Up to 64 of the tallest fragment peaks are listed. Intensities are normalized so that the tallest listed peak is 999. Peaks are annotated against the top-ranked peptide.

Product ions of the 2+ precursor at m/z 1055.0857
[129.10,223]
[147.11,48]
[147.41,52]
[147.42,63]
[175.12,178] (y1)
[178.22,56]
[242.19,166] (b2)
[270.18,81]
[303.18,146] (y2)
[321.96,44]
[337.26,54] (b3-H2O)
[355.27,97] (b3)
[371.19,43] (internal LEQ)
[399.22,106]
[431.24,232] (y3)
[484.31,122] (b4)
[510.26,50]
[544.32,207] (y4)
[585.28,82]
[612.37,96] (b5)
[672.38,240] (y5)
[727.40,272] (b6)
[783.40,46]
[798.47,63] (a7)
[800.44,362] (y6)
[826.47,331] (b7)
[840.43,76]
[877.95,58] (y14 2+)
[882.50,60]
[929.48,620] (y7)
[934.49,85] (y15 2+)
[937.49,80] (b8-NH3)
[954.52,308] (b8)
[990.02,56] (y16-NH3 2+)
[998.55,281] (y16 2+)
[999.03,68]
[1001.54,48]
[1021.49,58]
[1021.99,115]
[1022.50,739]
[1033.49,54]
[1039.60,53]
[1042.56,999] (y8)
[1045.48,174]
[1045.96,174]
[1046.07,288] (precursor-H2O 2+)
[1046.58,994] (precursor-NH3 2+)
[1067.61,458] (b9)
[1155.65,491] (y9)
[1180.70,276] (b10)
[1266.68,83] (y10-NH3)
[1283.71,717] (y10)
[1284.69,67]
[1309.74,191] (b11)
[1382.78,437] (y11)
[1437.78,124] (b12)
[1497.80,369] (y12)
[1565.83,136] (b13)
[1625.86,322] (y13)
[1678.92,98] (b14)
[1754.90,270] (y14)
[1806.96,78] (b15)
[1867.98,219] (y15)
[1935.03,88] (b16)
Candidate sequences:
* IKLEQDVQILEQQLQQR, probability 99%
Modified residues: none; Elemental formula: C91H157N27O30; Monoisotopic mass: 2108.1590 Da; Error: -1.0 ppm; Matched intensity: 81%; Backbone bonds with an ion: 16 of 16; Measured neutral mass: 2108.157 Da

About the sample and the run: Conditions of this sample: run type: standard. Fragmentation mode: HCD. Material: synthetic peptides.